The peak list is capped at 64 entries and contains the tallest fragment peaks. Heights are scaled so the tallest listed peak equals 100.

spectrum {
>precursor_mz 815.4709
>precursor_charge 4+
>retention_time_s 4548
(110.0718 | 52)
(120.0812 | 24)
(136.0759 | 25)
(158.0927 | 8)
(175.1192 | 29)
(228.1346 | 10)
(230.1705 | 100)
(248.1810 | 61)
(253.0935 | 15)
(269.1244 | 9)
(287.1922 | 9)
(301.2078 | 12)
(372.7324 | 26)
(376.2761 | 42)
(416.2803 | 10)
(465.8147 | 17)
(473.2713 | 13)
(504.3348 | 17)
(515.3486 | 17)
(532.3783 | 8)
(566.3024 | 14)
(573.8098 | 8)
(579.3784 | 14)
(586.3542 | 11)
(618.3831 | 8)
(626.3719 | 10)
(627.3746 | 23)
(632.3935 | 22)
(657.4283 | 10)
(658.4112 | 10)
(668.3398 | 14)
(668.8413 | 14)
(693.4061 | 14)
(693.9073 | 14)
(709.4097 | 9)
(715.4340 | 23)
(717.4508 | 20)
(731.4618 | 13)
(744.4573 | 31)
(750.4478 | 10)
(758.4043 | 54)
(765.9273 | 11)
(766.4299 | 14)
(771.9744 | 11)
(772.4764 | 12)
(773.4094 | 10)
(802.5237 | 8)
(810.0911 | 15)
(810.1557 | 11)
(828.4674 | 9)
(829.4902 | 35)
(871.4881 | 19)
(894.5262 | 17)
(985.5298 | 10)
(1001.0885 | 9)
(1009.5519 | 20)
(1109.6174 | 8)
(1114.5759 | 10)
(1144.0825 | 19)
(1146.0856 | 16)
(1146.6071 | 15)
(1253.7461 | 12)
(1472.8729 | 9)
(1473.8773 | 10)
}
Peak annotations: 376.2761 -> y1; 504.3348 -> y2; 632.3935 -> y3; 731.4618 -> y4; 894.5262 -> y5; 1009.5519 -> y6; 1146.6071 -> y7; 573.8098 -> y7(2+); 416.2803 -> b3(2+); 465.8147 -> b4(2+); 515.3486 -> b5(2+); 579.3784 -> b6(2+); 658.4112 -> b8(2+); 715.4340 -> b9(2+); 771.9744 -> b10(2+); 829.4902 -> b11(2+); 110.0718 -> H immonium; 136.0759 -> Y immonium; 230.1705 -> intact tag; 772.4764 -> b10(2+) iso1
Potential peptides:
- (+229.16)-MK(+229.16)LVVQGTNIDVTAAIHDYVQQK(+229.16) | 0.99
Mods: a TMT 6/10/11-plex tag on the N-terminus, a TMT 6/10/11-plex tag on K2 and a TMT 6/10/11-plex tag on K23 | Share of listed intensity explained: 41% | Backbone bonds with an ion: 15 of 22 | Precursor neutral mass: 3257.854 Da | Stretches of unproven order: M1-L3, G7-T8, V12-I16

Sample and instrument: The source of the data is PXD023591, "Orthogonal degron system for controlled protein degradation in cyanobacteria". Taxon: Synechococcus elongatus PCC 7942 = FACHB-805. Experimental condition: strain: PCC 7942; method: TMT labelling, nanoLC-MS/MS Q Exactive HF-X, HCD DDA; mixed conditions: uninduced, 2 h induced, 4 h induced degron system (3 replicates each). The peptides come from proteins digested with trypsin.